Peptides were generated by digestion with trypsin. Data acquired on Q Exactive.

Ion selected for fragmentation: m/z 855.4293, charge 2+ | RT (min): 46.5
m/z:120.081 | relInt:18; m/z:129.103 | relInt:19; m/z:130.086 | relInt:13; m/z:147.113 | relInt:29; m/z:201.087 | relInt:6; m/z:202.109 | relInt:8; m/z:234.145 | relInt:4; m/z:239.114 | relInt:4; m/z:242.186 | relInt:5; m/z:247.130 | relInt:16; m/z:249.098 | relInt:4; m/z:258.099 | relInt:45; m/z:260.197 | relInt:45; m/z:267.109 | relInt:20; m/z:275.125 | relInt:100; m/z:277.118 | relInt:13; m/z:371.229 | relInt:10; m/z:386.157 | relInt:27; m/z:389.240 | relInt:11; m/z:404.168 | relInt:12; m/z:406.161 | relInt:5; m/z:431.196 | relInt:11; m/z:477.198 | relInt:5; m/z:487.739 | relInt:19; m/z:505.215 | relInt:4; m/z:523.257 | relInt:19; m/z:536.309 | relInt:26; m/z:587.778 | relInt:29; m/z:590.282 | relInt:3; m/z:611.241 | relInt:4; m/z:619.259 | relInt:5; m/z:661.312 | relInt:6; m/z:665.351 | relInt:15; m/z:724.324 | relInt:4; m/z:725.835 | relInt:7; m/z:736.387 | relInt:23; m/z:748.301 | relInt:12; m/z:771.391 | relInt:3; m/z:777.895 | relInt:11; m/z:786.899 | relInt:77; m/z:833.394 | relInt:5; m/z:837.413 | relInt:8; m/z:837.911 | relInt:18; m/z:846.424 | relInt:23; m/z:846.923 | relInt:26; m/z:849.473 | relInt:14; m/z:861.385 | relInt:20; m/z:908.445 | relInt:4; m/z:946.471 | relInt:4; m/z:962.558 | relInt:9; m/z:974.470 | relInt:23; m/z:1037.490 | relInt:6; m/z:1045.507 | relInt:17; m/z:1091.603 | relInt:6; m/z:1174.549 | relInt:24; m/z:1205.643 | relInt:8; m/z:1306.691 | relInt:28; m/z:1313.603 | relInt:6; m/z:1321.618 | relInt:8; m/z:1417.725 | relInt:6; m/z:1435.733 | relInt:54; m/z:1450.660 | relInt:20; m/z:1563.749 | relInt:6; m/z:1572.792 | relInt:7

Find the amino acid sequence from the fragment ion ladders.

Since the precursor at m/z 855.4293 has charge 2+, its neutral mass is 1708.844 Da.

y series, reading in from the C-terminus, initial value water plus a proton (19.018):
y1 147.113: +128.095 = K
y2 260.197: +113.084 = L/I
y3 389.240: +129.043 = E
y4 536.309: +147.069 = F
y5 665.351: +129.042 = E
y6 736.387: +71.036 = A
y7 849.473: +113.086 = L/I
y8 962.558: +113.085 = L/I
y9 1091.603: +129.045 = E
y10 1205.643: +114.040 = N
y11 1306.691: +101.048 = T
y12 1435.733: +129.042 = E
y13 1572.792: +137.059 = H
Spacing between the final y ion and MH+: 137.06 = H

Starting from a proton (1.007), the b series reads from the N-terminus:
b2 275.125: +274.118 = tentatively H + H
b3 404.168: +129.043 = E
b4 505.215: +101.047 = T
b5 619.259: +114.044 = N
b6 748.301: +129.042 = E
b7 861.385: +113.084 = L/I
b8 974.470: +113.085 = L/I
b9 1045.507: +71.037 = A
b10 1174.549: +129.042 = E
b11 1321.618: +147.069 = F
b12 1450.660: +129.042 = E
b13 1563.749: +113.089 = L/I
Step from the last b ion to MH+ less water: 128.09 = K

The peptide that matches is HHETNELLAEFELK, with a calculated mass of 1708.842 Da. The steps do not tell L from I, so the letters chosen there are not shown by the ladders.

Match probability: 99%
Fragment annotation: 120.08 = imm F; 129.10 = y1-H2O; 130.09 = y1-NH3; 147.11 = y1; 201.09 = int. AE; 239.11 = int. HE-CO; 242.19 = y2-H2O; 247.13 = a2; 249.10 = int. HE-H2O; 260.20 = y2; 267.11 = int. HE; 275.13 = b2; 277.12 = int. EF; 371.23 = y3-H2O; 386.16 = b3-H2O; 389.24 = y3; 404.17 = b3; 406.16 = int. EFE; 431.20 = b7(2+); 477.20 = int. AEFE; 487.74 = b8(2+); 505.22 = b4; 523.26 = b9(2+); 536.31 = y4; 587.78 = b10(2+); 619.26 = b5; 661.31 = b11(2+); 665.35 = y5; 725.84 = b12(2+); 736.39 = y6; 748.30 = b6; 777.90 = y13-H2O(2+); 786.90 = y13(2+); 833.39 = a7; 846.42 = parent-H2O(2+); 846.92 = parent-NH3(2+); 849.47 = y7; 861.39 = b7; 946.47 = a8; 962.56 = y8; 974.47 = b8; 1045.51 = b9; 1091.60 = y9; 1174.55 = b10; 1205.64 = y10; 1306.69 = y11; 1321.62 = b11; 1417.73 = y12-H2O; 1435.73 = y12; 1450.66 = b12; 1563.75 = b13; 1572.79 = y13